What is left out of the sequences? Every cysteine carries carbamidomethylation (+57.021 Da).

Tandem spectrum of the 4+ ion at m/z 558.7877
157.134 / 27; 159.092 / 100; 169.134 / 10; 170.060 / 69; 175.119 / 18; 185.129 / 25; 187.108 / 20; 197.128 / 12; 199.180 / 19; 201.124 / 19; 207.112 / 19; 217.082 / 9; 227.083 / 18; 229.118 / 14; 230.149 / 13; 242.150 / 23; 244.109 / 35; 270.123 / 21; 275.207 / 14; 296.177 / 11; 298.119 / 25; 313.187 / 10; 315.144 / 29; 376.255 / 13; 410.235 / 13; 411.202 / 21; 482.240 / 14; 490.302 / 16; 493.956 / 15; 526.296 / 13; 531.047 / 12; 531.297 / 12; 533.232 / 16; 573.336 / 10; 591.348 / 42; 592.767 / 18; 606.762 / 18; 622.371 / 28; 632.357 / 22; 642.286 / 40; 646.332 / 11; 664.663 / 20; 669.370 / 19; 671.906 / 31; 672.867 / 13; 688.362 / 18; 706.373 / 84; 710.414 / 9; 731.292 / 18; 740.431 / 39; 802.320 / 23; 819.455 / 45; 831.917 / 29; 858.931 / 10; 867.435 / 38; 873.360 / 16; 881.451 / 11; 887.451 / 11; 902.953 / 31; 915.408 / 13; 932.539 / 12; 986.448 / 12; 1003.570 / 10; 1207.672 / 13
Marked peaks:
m/z 275.207: y2
m/z 376.255: y3
m/z 490.302: y4
m/z 591.348: y5
m/z 296.177: y5^2+
m/z 706.373: y6
m/z 819.455: y7
m/z 410.235: y7^2+
m/z 932.539: y8
m/z 1003.570: y9
m/z 1207.672: y11
m/z 672.867: y12^2+
m/z 831.917: y15^2+
m/z 867.435: y16^2+
m/z 902.953: y17^2+
m/z 244.109: b2
m/z 315.144: b3
m/z 573.336: y5-H2O
m/z 688.362: y6-H2O
m/z 858.931: y16-NH3^2+
m/z 157.134: int AL-CO
m/z 185.129: int AL
m/z 201.124: int LD-CO
m/z 217.082: int DT
m/z 229.118: int LD
m/z 230.149: int TK
m/z 242.150: int GAL
m/z 313.187: int GALA
m/z 159.092: Imm-W
Top hit: WGALAAGTCHGFALLDTNTKK
Match probability: 99%
Molecular formula: C99H154N28O29S
Precursor error: +2.7 ppm
Backbone bonds with an ion: 15 of 20
Taxon: Nematostella vectensis
Neutral mass: 2231.122 Da
Order not fixed by the main ion series: W1-G2, G7-C9, G11-F12

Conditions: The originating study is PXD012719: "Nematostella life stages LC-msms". organism=Nematostella vectensis. Digested with trypsin. The measurements used Q Exactive as the mass spectrometer and HCD for fragmentation.